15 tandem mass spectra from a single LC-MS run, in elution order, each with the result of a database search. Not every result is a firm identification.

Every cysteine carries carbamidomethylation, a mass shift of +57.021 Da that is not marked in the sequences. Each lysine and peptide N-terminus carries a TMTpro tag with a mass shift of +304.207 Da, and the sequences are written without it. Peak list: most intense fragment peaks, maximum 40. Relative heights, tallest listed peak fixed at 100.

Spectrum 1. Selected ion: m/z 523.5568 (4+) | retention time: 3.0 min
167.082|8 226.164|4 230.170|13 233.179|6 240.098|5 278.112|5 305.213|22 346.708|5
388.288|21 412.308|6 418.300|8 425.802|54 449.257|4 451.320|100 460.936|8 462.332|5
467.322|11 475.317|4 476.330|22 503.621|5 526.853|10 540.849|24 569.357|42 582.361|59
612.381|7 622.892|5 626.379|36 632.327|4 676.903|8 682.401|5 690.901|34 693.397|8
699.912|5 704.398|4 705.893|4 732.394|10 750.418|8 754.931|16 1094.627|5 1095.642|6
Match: LKTEGNEQMK as its M+1 isotope
Posterior probability: 0.99
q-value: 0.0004
Organism: Homo sapiens
Measured neutral mass: 2090.198 Da (M+1 peak)
Annotation: y1 at 451.32 | y1(2+) at 226.16 | y2 at 582.36 | b1 at 418.30 | b2(2+) at 425.80 | b3(2+) at 476.33 | b4(2+) at 540.85 | b5(2+) at 569.36 | b6(2+) at 626.38 | b7(2+) at 690.90 | b8(2+) at 754.93 | y3-NH3 at 693.40 | b3-H2O(2+) at 467.32 | b7-NH3(2+) at 682.40 | tag ion at 305.21

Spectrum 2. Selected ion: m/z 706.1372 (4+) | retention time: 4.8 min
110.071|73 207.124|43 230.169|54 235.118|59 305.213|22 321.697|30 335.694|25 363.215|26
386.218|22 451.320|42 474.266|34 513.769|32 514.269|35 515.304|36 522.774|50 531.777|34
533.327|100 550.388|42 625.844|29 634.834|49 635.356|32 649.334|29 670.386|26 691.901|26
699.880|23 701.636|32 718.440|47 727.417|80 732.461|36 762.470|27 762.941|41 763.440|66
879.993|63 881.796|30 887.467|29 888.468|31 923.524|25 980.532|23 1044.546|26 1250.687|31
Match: IDHTGFSPHAAIYSTRPDVK as its M+1 isotope
Posterior probability: 0.99
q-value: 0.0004
Organism: Homo sapiens
Measured neutral mass: 2820.520 Da (M+1 peak)
Annotation: y1 at 451.32 | y2 at 550.39 | y4 at 762.47 | y8(2+) at 635.36 | y9(2+) at 691.90 | y10(2+) at 727.42 | y11(2+) at 762.94 | y13(2+) at 879.99 | y14(2+) at 923.52 | b2 at 533.33 | b3 at 670.39 | b3(2+) at 335.69 | b4(2+) at 386.22 | b7(2+) at 531.78 | b7-H2O at 1044.55 | b7-H2O(2+) at 522.77 | parent-NH3(4+) at 701.64 | PH-CO internal at 207.12 | PH internal at 235.12 | immonium H at 110.07 | tag ion at 305.21 | y11(2+) iso1 at 763.44

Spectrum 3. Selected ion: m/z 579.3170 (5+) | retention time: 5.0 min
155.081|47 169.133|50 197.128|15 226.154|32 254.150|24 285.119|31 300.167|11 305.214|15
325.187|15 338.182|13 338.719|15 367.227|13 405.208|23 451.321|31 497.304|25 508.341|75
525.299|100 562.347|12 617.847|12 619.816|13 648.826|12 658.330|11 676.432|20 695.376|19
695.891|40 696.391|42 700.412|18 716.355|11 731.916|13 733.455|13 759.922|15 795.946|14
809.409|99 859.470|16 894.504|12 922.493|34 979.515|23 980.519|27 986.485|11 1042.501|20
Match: GYP[Oxidation]GNIGPVGAAGAP[Oxidation]GPHGPVGPAGK
Posterior probability: 0.35
Not ruled out: none of these, probability 0.65
Measured neutral mass: 2891.549 Da
Annotation: y1 at 451.32 | y2 at 508.34 | y4 at 676.43 | y4(2+) at 338.72 | y5 at 733.46 | y5(2+) at 367.23 | y12(2+) at 695.89 | y14(2+) at 759.92 | y17(2+) at 859.47 | b2 at 525.30 | b4 at 695.38 | b5 at 809.41 | b6 at 922.49 | b7 at 979.52 | y3-NH3 at 562.35 | a2 at 497.30 | a6 at 894.50 | GP internal at 155.08 | PV-CO internal at 169.13 | PV internal at 197.13 | GPV internal at 254.15 | P[Oxidation]GN internal at 285.12 | PVGA internal at 325.19 | tag ion at 305.21 | y12(2+) iso1 at 696.39 | b7 iso1 at 980.52

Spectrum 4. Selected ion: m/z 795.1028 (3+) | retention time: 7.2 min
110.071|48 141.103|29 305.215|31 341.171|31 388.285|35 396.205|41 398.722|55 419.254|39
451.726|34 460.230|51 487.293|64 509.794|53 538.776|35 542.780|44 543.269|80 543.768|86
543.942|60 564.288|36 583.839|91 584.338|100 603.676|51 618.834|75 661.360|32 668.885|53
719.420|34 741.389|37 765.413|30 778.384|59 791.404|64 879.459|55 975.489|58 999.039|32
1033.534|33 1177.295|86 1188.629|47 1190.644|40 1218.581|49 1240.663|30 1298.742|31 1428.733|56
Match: FSDHAGPSIPPAVSYTK as its M+1 isotope
Posterior probability: 0.35
Not ruled out: none of these, probability 0.65
Measured neutral mass: 2382.287 Da (M+1 peak)
Annotation: y8(2+) at 583.84 | b4 at 791.40 | b4(2+) at 396.21 | b6(2+) at 460.23 | b12(2+) at 741.39 | b8-H2O(2+) at 543.27 | immonium H at 110.07 | tag ion at 305.22 | b8-H2O(2+) iso1 at 543.77 | y8(2+) iso1 at 584.34

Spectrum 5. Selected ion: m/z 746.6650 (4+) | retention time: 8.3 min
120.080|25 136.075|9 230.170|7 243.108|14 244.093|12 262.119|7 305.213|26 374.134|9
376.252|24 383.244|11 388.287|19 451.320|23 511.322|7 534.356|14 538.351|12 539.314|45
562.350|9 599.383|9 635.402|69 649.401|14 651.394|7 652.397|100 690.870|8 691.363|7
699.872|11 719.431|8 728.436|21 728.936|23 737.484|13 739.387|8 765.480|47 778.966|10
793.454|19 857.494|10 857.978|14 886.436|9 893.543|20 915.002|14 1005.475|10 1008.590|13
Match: AYLLQNFNEEGTTEKPSK as its M+2 isotope
Posterior probability: 0.95
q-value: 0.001
Organism: Homo sapiens
Measured neutral mass: 2982.631 Da (M+2 peak)
Annotation: y1 at 451.32 | y2 at 538.35 | y3 at 635.40 | y4(2+) at 534.36 | y6(2+) at 649.40 | y8(2+) at 728.44 | b1 at 376.25 | b2 at 539.31 | b3 at 652.40 | b4 at 765.48 | b5 at 893.54 | y8-H2O(2+) at 719.43 | a2 at 511.32 | a4 at 737.48 | QN internal at 243.11 | NE internal at 244.09 | NF internal at 262.12 | EK internal at 562.35 | immonium F at 120.08 | immonium Y at 136.08 | tag ion at 305.21 | y8(2+) iso1 at 728.94

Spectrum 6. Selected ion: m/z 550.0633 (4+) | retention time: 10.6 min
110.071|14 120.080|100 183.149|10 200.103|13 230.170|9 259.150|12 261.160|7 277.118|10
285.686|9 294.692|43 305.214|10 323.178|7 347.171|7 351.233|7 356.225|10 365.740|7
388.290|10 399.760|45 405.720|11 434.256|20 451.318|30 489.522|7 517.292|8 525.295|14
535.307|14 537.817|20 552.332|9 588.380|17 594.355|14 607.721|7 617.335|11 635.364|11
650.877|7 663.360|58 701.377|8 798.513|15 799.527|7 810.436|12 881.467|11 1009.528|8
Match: ETQFAQIFEPLHK as its M+1 isotope
Posterior probability: 0.99
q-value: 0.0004
Organism: Homo sapiens
Measured neutral mass: 2196.224 Da (M+1 peak)
Annotation: y1 at 451.32 | y2 at 588.38 | y2(2+) at 294.69 | y3(2+) at 351.23 | y4 at 798.51 | y4(2+) at 399.76 | y6(2+) at 537.82 | y7(2+) at 594.36 | b1 at 434.26 | b2 at 535.31 | b3 at 663.36 | b4 at 810.44 | b5 at 881.47 | b6 at 1009.53 | b2-H2O at 517.29 | a3 at 635.36 | AQ internal at 200.10 | IF internal at 261.16 | FE internal at 277.12 | QFA internal at 347.17 | immonium H at 110.07 | immonium F at 120.08 | tag ion at 305.21

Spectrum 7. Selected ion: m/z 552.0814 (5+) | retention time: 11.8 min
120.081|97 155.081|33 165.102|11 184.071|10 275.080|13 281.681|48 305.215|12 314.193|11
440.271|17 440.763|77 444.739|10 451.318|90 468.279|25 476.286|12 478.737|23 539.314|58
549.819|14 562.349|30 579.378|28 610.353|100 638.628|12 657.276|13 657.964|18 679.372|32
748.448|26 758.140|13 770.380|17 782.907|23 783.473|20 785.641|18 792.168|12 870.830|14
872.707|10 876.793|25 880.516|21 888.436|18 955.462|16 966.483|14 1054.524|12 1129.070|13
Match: YAACNAVGQMATDFAPGFQK as its M+1 isotope
Posterior probability: 0.99
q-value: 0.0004
Organism: Homo sapiens
Measured neutral mass: 2755.371 Da (M+1 peak)
Annotation: y1 at 451.32 | y2 at 579.38 | y4 at 783.47 | y5 at 880.52 | y5(2+) at 440.76 | y6(2+) at 476.29 | y7(2+) at 549.82 | b1 at 468.28 | b2 at 539.31 | b3 at 610.35 | b4 at 770.38 | b6 at 955.46 | b7 at 1054.52 | y2-NH3 at 562.35 | y2-NH3(2+) at 281.68 | PG internal at 155.08 | CN internal at 275.08 | immonium F at 120.08 | tag ion at 305.22

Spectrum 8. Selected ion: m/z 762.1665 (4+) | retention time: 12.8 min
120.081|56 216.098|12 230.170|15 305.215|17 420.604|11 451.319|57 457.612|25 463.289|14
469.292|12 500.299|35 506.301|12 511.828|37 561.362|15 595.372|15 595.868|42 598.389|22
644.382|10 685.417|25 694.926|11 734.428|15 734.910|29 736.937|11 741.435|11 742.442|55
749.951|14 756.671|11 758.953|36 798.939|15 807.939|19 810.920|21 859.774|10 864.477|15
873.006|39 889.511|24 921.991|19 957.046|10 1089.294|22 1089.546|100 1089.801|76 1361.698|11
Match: KLGDVS[Phospho]PTQIDVSQFGSFK
Posterior probability: 0.98
Organism: Homo sapiens
Measured neutral mass: 3044.637 Da
Annotation: y1 at 451.32 | y2 at 598.39 | y3 at 685.42 | y4 at 742.44 | y5 at 889.51 | b4(2+) at 511.83 | b5(2+) at 561.36 | b9(2+) at 807.94 | b10(2+) at 864.48 | b11(2+) at 921.99 | b6-H3PO4(2+) at 595.87 | b8-H3PO4(2+) at 694.93 | b8-H2O(2+) at 734.91 | b9-H3PO4(2+) at 758.95 | b9-H2O(2+) at 798.94 | b11-H3PO4(2+) at 873.01 | SQ internal at 216.10 | immonium F at 120.08 | tag ion at 305.22

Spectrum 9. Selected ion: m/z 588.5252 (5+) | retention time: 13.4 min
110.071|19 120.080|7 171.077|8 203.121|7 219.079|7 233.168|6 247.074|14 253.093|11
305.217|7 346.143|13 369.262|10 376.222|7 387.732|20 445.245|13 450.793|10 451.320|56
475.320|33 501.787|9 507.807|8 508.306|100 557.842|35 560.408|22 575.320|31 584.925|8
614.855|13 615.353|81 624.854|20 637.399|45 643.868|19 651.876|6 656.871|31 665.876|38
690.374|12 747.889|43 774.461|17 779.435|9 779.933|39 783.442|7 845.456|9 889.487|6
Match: KYDVDTLDMVFLDHWK as its M+1 isotope
Posterior probability: 0.99
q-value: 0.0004
Organism: Homo sapiens
Measured neutral mass: 2937.590 Da (M+1 peak)
Annotation: y1 at 451.32 | y2 at 637.40 | y3 at 774.46 | y3(2+) at 387.73 | y4 at 889.49 | y4(2+) at 445.25 | y5(2+) at 501.79 | y6(2+) at 575.32 | y7(2+) at 624.85 | y8(2+) at 690.37 | y9(2+) at 747.89 | b1(2+) at 369.26 | b2(2+) at 450.79 | b3(2+) at 508.31 | b4(2+) at 557.84 | b5(2+) at 615.35 | b6(2+) at 665.88 | b8(2+) at 779.93 | b9(2+) at 845.46 | b6-H2O(2+) at 656.87 | parent-NH3(5+) at 584.93 | DM-CO internal at 219.08 | DM internal at 247.07 | DH internal at 253.09 | DMV internal at 346.14 | immonium H at 110.07 | immonium F at 120.08

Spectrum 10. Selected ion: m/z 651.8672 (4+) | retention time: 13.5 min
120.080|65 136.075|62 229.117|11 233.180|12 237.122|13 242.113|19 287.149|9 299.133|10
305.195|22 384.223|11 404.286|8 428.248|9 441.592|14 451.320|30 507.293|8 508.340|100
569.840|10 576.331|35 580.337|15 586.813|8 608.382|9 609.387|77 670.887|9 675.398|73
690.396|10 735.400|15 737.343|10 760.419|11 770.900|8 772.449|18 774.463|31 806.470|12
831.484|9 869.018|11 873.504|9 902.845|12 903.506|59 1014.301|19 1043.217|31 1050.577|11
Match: VGDVVEFRGPSGLLTYTGK as its M+1 isotope
Posterior probability: 0.90
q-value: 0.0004
Organism: Homo sapiens
Measured neutral mass: 2603.440 Da (M+1 peak)
Annotation: y1 at 451.32 | y2 at 508.34 | y3 at 609.39 | y3(2+) at 305.20 | y4 at 772.45 | y5 at 873.50 | y10(2+) at 670.89 | b1 at 404.29 | b3 at 576.33 | b4 at 675.40 | b5 at 774.46 | b6 at 903.51 | b7 at 1050.58 | y5-H2O(2+) at 428.25 | y8-H2O(2+) at 569.84 | y11-H2O(2+) at 690.40 | VE internal at 229.12 | GPS internal at 242.11 | GPSG internal at 299.13 | immonium F at 120.08 | immonium Y at 136.08

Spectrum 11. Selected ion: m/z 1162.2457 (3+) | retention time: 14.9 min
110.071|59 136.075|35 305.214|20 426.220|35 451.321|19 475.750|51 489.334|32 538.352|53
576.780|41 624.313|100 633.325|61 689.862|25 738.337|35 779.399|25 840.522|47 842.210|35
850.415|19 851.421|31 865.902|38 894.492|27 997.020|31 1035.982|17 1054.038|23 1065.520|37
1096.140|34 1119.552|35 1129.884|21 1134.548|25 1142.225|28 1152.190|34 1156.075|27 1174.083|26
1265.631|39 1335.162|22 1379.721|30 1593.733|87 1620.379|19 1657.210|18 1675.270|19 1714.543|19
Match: SCEGLVDSLLYVIHTCVNTSDYDSK as its M+1 isotope
Posterior probability: 0.90
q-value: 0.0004
Organism: Homo sapiens
Measured neutral mass: 3483.715 Da (M+1 peak)
Annotation: y1 at 451.32 | y2 at 538.35 | y7 at 1119.55 | y11 at 1593.73 | y12(2+) at 865.90 | b4 at 738.34 | b5 at 851.42 | b7 at 1065.52 | b9 at 1265.63 | b8-H2O at 1134.55 | b18-H2O(2+) at 1174.08 | immonium H at 110.07 | immonium Y at 136.08 | tag ion at 305.21

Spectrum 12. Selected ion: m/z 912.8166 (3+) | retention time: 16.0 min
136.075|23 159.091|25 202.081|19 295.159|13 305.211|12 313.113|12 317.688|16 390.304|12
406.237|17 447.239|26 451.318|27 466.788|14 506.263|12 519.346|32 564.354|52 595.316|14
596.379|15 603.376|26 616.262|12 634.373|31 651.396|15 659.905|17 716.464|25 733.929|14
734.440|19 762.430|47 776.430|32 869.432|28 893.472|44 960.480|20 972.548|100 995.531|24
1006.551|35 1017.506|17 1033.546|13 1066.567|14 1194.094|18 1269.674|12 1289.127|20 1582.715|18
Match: TIDQMLNSELQWPVPDIYLR as its M+1 isotope
Posterior probability: 0.90
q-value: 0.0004
Organism: Homo sapiens
Measured neutral mass: 2735.428 Da (M+1 peak)
Annotation: y4 at 564.35 | y6 at 776.43 | y8 at 972.55 | b2 at 519.35 | b3 at 634.37 | b4 at 762.43 | b5 at 893.47 | b6 at 1006.55 | y10-NH3 at 1269.67 | a4 at 734.44 | NS internal at 202.08 | immonium Y at 136.08 | immonium W at 159.09

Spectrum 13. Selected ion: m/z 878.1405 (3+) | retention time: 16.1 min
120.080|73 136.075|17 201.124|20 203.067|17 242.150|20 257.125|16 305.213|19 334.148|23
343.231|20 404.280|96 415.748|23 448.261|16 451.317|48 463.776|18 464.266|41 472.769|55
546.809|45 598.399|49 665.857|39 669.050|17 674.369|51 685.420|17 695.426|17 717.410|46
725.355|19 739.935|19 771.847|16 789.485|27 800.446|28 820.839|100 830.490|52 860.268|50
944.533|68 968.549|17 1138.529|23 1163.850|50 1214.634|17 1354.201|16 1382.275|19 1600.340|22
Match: VPTDINFANAVSDALDSFK
Posterior probability: 0.90
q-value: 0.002
Organism: Homo sapiens
Measured neutral mass: 2631.400 Da
Annotation: y1 at 451.32 | y3 at 685.42 | y4 at 800.45 | b1 at 404.28 | b4 at 717.41 | b5 at 830.49 | b6 at 944.53 | y5-H2O(2+) at 448.26 | ANA internal at 257.13 | immonium F at 120.08 | tag ion at 305.21

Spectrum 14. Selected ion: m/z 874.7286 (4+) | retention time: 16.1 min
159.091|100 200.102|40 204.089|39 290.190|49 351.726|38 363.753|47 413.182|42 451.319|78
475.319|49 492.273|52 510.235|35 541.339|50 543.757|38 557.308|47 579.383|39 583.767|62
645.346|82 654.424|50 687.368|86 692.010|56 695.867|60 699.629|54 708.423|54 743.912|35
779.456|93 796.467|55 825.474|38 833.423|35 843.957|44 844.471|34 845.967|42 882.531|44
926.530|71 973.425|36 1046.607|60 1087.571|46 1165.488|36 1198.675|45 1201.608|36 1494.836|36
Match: HVLVEYPM[Oxidation]TLSLAAAQELWELAEQK as its M+2 isotope
Posterior probability: 0.80
Not ruled out: HVLVEYP[Oxidation]MTLSLAAAQELWELAEQK as its M+2 isotope, probability 0.10
Too few site-determining ions to place the modification firmly.
Organism: Homo sapiens
Measured neutral mass: 3494.885 Da (M+2 peak)
Annotation (top candidate): y1 at 451.32 | y2 at 579.38 | y2(2+) at 290.19 | y3 at 708.42 | y4 at 779.46 | b2 at 541.34 | b3 at 654.42 | b5 at 882.53 | b8(2+) at 645.35 | b9(2+) at 695.87 | b17(2+) at 1087.57 | immonium W at 159.09

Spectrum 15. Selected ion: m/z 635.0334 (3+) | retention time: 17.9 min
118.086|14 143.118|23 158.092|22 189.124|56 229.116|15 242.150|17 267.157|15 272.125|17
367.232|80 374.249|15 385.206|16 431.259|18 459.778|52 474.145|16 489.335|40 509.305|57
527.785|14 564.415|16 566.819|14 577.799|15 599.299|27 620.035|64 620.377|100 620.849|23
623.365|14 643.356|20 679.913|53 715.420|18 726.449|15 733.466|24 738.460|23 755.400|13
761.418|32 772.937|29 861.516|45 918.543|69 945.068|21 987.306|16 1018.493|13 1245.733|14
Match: ALMLQGVDLLADAVAV
Posterior probability: 0.99
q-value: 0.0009
Organism: Homo sapiens
Measured neutral mass: 1902.078 Da
Annotation: y1 at 118.09 | y2 at 189.12 | b2 at 489.34 | b3 at 620.38 | b4 at 733.47 | b5 at 861.52 | b6 at 918.54 | b9 at 1245.73 | AVA internal at 242.15 | GVD internal at 272.13 | GVDL internal at 385.21

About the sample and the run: The specimen is from Homo sapiens. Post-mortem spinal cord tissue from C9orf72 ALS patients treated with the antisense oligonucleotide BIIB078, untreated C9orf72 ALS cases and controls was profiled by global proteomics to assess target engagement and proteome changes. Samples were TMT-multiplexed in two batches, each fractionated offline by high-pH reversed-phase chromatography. Conditions of this sample: run type: fraction series; material: spinal cord tissue; extract: high-pH reversed-phase peptide fraction; fraction: 06. Proteins were subjected to digestion with trypsin. Recorded with HCD fragmentation (instrument: Orbitrap Astral).